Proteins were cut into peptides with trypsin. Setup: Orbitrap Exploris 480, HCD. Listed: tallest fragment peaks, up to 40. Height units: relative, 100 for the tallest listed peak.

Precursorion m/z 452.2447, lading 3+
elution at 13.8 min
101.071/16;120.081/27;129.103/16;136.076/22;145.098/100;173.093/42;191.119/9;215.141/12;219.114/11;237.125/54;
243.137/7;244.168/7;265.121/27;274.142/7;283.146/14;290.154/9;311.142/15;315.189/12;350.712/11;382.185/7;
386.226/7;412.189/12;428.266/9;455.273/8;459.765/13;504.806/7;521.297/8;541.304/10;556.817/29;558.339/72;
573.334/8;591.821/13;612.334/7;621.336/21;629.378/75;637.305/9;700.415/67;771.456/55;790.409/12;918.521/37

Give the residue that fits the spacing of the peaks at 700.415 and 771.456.
The spacing of 71.041 matches alanine (A), whose residue mass is 71.037.

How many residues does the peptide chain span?
The peptide has 13 residues.

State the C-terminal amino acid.
That is lysine (K).

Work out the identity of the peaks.
120.081 -> imm. F, 129.103 -> y1-H2O, 136.076 -> imm. Y, 145.098 -> a2, 173.093 -> b2, 191.119 -> FA-CO internal, 219.114 -> FA internal, 237.125 -> TY-CO internal, 244.168 -> y2, 265.121 -> TY internal, 274.142 -> b3, 283.146 -> YF-CO internal, 290.154 -> FAA internal, 311.142 -> YF internal, 315.189 -> y6^2+, 350.712 -> y7^2+, 386.226 -> y8^2+, 412.189 -> TYF internal, 459.765 -> y9^2+, 558.339 -> y5, 591.821 -> y11^2+, 629.378 -> y6, 637.305 -> b6-H2O, 700.415 -> y7, 771.456 -> y8, 918.521 -> y9

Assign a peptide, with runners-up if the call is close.
TATYFAAAGTRPK
Posterior probability: 99%
Other candidates: n/a